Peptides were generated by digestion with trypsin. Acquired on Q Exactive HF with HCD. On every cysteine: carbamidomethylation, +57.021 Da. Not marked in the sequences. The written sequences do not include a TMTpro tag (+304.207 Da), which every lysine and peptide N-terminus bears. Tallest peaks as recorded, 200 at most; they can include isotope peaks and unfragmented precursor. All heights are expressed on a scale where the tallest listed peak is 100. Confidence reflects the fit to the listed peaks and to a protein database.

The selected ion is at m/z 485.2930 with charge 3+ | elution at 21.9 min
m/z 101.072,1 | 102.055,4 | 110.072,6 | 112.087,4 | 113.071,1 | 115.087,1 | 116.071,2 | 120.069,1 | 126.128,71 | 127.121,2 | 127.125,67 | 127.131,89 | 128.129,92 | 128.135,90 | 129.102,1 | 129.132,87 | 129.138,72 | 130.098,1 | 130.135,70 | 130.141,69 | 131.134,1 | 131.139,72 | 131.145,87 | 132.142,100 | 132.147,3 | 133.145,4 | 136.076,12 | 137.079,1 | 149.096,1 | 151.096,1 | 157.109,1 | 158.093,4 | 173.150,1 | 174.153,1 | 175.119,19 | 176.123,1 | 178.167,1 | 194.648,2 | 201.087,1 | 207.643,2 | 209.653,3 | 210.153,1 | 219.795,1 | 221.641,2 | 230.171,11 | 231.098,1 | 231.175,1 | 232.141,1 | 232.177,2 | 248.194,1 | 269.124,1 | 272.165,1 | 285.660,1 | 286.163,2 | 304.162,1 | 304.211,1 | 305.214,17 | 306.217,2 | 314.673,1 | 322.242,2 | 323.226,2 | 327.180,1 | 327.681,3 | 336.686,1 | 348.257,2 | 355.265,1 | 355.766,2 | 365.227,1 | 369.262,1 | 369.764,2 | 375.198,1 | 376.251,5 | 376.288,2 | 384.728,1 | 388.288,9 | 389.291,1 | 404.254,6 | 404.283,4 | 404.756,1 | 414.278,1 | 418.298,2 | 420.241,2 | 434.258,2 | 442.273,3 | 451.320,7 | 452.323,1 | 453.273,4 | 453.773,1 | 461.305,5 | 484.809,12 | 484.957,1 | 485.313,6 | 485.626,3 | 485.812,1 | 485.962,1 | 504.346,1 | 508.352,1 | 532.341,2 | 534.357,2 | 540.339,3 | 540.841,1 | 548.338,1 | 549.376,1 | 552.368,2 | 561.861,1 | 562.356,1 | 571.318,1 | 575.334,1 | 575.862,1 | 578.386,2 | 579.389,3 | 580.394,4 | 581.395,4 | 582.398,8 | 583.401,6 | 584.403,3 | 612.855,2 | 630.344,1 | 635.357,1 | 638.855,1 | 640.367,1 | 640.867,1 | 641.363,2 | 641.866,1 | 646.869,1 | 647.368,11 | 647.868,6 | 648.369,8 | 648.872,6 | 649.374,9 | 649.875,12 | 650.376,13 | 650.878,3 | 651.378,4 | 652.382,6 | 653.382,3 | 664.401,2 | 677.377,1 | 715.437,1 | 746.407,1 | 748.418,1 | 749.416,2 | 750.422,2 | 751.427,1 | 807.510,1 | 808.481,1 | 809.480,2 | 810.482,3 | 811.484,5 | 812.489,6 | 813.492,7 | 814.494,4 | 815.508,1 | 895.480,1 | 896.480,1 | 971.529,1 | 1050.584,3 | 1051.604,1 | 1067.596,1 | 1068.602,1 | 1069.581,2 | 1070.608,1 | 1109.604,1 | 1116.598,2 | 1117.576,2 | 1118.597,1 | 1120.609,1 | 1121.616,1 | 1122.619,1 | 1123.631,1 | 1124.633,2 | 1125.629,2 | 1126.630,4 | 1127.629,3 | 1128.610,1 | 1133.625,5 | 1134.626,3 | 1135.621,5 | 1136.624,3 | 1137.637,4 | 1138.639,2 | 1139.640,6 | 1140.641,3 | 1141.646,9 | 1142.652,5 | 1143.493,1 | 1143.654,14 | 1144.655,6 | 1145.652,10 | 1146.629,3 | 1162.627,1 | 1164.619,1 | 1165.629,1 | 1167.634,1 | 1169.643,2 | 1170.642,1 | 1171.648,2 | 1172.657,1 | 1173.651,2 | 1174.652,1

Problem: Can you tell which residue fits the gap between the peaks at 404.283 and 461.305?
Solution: That is a gap of 57.022, so it matches glycine (G) (residue mass 57.021).

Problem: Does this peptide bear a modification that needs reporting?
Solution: No modification to report.

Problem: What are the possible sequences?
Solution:
1. VGADKAER (99%)

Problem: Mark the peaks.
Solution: 132.14 tag reporter, 128.13 tag reporter, 128.14 tag reporter, 127.13 tag reporter, 131.15 tag reporter, 129.13 tag reporter, 129.14 tag reporter, 131.14 tag reporter, 126.13 tag reporter, 130.14 tag reporter, 130.14 tag reporter, 127.13 tag reporter, 175.12 y1, 305.21 intact tag, 647.37 b4, 648.37 b4 M+1, 404.25 y4^2, 461.31 b2, 404.28 b1, 158.09 y1-NH3, 133.15 tag reporter, 112.09 imm(R-NH3), 102.06 imm(E), 540.34 b5^2, 132.15 tag reporter, 1050.58 y7, 532.34 b3, 376.29 a1, 306.22 intact tag M+1, 127.12 tag reporter, 404.76 y4^2 M+1, 575.86 b6^2, 375.20 y3, 131.13 tag reporter, 176.12 y1 M+1, 504.35 a3, 304.16 y2, 540.84 b5^2 M+1, 157.11 y1-H2O

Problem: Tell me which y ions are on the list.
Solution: y1, y2, y3, y4 and y7.

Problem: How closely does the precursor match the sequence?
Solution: The error is +1.8 ppm, given a calculated m/z of 485.2921.

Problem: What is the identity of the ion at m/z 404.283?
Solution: The peak at m/z 404.283 comes from b1, that is, the first residue (V), charge 1+.

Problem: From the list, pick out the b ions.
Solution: b1, b2, b3, b4, b5 and b6.